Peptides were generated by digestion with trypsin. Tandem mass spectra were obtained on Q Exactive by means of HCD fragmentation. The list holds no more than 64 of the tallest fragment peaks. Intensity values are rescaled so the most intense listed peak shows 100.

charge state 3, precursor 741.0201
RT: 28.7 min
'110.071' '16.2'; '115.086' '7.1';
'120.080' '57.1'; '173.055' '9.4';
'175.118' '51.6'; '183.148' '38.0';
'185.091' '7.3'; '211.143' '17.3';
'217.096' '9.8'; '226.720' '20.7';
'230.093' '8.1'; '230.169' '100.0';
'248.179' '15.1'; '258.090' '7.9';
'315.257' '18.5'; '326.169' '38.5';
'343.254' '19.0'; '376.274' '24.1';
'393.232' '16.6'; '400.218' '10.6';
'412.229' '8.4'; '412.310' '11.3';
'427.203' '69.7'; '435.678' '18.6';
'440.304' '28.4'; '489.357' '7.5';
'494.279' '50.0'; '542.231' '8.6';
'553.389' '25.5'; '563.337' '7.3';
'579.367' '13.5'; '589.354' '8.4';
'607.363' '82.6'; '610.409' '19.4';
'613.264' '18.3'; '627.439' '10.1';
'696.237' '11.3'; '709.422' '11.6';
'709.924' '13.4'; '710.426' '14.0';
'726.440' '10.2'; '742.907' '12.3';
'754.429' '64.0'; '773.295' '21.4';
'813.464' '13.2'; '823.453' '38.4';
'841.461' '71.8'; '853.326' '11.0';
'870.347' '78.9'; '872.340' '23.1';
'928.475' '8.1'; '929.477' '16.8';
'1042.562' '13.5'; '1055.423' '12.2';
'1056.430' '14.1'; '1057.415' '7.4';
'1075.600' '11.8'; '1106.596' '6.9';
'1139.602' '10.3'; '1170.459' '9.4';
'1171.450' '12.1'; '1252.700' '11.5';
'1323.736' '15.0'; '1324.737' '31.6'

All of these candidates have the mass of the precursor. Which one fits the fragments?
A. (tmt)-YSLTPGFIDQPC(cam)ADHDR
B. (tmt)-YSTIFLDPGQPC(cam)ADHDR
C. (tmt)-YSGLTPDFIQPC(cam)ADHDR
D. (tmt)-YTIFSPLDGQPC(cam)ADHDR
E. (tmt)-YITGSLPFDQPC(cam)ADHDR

D = (tmt)-YTIFSPLDGQPC(cam)ADHDR. Match counts for b and y ions: 8 for A, 10 for B, 8 for C, 14 for D and 9 for E.

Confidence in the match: very high, 99%
Interpreted peaks:
  110.071 H immonium
  120.080 F immonium
  173.055 internal DG
  175.118 y1
  183.148 internal PL-CO
  185.091 internal SP
  211.143 internal PL
  230.093 internal PC(cam)-CO
  230.169 tag ion
  258.090 internal PC(cam)
  326.169 internal PLD
  393.232 b1
  427.203 y3
  435.678 y7++
  494.279 b2
  542.231 y4
  579.367 a3
  589.354 b3-H2O
  607.363 b3
  613.264 y5
  696.237 internal PC(cam)ADHD
  726.440 a4
  754.429 b4
  773.295 y6
  813.464 a5
  823.453 b5-H2O
  841.461 b5
  853.326 y7-NH3
  870.347 y7
  1055.423 y9
  1056.430 y9 iso1
  1170.459 y10
  1171.450 y10 iso1